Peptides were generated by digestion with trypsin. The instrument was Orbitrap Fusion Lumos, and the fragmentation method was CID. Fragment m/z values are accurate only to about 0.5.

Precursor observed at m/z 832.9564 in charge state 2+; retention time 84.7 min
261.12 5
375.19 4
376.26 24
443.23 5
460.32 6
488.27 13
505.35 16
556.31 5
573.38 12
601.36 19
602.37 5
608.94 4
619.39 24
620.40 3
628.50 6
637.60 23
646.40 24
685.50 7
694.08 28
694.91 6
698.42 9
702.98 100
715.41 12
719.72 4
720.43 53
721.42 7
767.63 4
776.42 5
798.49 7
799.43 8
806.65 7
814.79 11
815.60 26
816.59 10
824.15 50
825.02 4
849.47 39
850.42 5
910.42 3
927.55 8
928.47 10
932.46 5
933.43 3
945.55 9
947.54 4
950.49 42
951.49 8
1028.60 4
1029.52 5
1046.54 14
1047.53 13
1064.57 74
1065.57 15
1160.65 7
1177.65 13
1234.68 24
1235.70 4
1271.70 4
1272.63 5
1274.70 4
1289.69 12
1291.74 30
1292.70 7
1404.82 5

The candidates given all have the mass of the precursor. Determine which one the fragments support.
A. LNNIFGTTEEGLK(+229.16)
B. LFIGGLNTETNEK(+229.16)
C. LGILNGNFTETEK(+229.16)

Which one? B, LFIGGLNTETNEK(+229.16).

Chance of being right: 0.99
Peaks accounted for: [(702.98, "y11^2+"), (1064.57, "y7"), (720.43, "y4"), (824.15, "precursor-H2O^2+"), (950.49, "y6"), (849.47, "y5"), (1291.74, "y10"), (694.08, "y11-H2O^2+"), (376.26, "y1"), (646.40, "y10^2+"), (1234.68, "y9"), (619.39, "y3"), (637.60, "y10-H2O^2+"), (601.36, "b6"), (505.35, "y2"), (1065.57, "y7 13C"), (1046.54, "b10"), (1177.65, "y8"), (488.27, "b5"), (715.41, "b7"), (1289.69, "b12"), (573.38, "a6"), (928.47, "b9-NH3"), (945.55, "b9"), (698.42, "b7-NH3"), (951.49, "y6 13C"), (799.43, "b8-NH3"), (927.55, "b9-H2O"), (798.49, "b8-H2O"), (721.42, "y4 13C"), (1292.70, "y10 13C"), (460.32, "a5"), (261.12, "b2"), (776.42, "y12^2+"), (1404.82, "y11"), (1029.52, "b10-NH3"), (1272.63, "b12-NH3"), (850.42, "y5 13C"), (932.46, "y6-H2O"), (1235.70, "y9 13C"), (1028.60, "b10-H2O"), (1271.70, "b12-H2O"), (1274.70, "y10-NH3"), (620.40, "y3 13C")]